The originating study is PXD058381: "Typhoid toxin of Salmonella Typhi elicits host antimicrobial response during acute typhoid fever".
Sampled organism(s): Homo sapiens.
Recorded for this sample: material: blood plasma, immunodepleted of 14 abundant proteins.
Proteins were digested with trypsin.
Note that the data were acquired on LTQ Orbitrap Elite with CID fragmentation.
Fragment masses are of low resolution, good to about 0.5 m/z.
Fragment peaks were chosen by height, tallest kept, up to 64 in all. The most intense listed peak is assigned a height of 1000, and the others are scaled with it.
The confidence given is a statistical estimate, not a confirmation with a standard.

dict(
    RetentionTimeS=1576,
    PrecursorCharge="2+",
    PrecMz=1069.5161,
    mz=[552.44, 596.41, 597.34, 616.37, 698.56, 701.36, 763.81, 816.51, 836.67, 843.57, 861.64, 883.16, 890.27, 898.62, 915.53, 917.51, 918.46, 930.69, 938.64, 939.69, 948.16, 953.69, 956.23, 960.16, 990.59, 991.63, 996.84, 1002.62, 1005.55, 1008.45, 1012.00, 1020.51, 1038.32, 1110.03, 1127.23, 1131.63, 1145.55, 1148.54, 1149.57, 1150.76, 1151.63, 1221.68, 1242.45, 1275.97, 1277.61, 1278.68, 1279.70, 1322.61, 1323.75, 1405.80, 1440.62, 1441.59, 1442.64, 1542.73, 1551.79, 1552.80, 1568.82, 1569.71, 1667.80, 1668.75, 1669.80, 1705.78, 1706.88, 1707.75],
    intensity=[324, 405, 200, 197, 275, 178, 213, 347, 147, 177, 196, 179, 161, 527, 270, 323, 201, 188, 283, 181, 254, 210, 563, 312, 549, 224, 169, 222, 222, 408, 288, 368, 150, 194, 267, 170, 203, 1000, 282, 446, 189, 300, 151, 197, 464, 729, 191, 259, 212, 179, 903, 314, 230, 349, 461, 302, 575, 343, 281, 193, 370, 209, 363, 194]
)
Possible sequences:
1. VKDKVQYEC[Carbamidomethyl]ATGYYTAGGK (prob. 99%)
PTMs: carbamidomethylation on C9
Elemental formula: C94H144N24O31S
Intensity explained: 55%
Source protein: Coagulation factor XIII B chain (F13B, P05160)
Location: 172-190
Neutral mass: 2137.018 Da
Residues whose order the peaks leave open: V1-K2, G12-Y13, T15-K19
Annotated peaks: {"552.44": "b5-H2O", "596.41": "y6", "597.34": "y6 isotope", "698.56": "b6", "816.51": "y8", "843.57": "b7-H2O", "861.64": "b7", "898.62": "y16²⁺", "917.51": "y9", "918.46": "y9 isotope", "956.23": "y17²⁺", "990.59": "b8", "991.63": "b8 isotope", "1148.54": "y11", "1149.57": "y11 isotope", "1150.76": "b9", "1151.63": "b9 isotope", "1221.68": "b10", "1277.61": "y12", "1322.61": "b11", "1323.75": "b11 isotope", "1440.62": "y13", "1441.59": "y13 isotope", "1542.73": "b13", "1568.82": "y14", "1569.71": "y14 isotope", "1667.80": "y15", "1668.75": "y15 isotope", "1705.78": "b14"}